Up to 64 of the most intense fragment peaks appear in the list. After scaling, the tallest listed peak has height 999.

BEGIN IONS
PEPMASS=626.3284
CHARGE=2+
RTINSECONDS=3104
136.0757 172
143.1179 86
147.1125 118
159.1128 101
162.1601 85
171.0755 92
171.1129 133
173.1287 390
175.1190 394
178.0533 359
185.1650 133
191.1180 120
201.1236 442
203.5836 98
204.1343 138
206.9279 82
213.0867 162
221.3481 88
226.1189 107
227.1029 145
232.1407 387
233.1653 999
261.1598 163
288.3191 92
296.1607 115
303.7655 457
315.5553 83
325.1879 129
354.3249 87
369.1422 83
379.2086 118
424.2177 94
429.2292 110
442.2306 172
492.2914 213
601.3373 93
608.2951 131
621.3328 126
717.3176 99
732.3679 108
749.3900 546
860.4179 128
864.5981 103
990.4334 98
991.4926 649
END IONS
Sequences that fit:
1) LFNQQELFGR | very strong
Modifications: none
Formula: C57H86N16O16
Intensity explained: 43%
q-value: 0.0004
Fragment ions: 175.12: y1, 232.14: y2, 233.17: a2, 261.16: b2, 379.21: y3, 492.29: y4, 621.33: y5, 732.37: y6-NH3, 749.39: y6, 860.42: y7-NH3, 991.49: y8

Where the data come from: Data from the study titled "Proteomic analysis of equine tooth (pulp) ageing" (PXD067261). The sample comes from Equus caballus. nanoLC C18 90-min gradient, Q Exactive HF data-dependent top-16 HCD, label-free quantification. Experimental condition: material: dental pulp of cheek tooth; extract: guanidine hydrochloride extract. Protein cleavage by trypsin. Data acquired on Q Exactive HF.